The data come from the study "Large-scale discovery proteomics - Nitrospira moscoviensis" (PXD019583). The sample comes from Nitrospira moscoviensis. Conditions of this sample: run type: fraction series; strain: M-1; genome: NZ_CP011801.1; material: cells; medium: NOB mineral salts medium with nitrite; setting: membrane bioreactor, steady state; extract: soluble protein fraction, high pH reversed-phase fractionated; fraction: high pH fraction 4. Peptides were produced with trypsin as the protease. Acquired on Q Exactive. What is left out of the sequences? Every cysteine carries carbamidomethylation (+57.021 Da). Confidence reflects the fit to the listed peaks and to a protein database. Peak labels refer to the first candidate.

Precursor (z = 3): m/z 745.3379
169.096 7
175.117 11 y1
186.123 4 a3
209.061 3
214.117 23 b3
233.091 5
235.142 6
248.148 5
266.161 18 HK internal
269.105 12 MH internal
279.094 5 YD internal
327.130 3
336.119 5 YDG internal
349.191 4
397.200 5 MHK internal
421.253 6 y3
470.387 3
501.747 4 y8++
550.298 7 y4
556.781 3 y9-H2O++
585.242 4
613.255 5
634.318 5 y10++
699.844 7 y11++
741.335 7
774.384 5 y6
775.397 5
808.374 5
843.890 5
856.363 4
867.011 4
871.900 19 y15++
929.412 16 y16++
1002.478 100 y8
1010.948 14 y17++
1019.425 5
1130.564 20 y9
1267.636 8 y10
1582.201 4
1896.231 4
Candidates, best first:
#1 GGVYDGATDMHKPMSHEFVR | 99%
Molecular formula: C96H144N28O30S2
Error: -5.6 ppm
Share of listed intensity explained: 77%
Backbone bonds with an ion: 11 of 19
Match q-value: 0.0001
Source protein: Putative NiFe hydrogenase large subunit (NITMOv2_1640, A0A088NAA0)
Position in protein: 285-304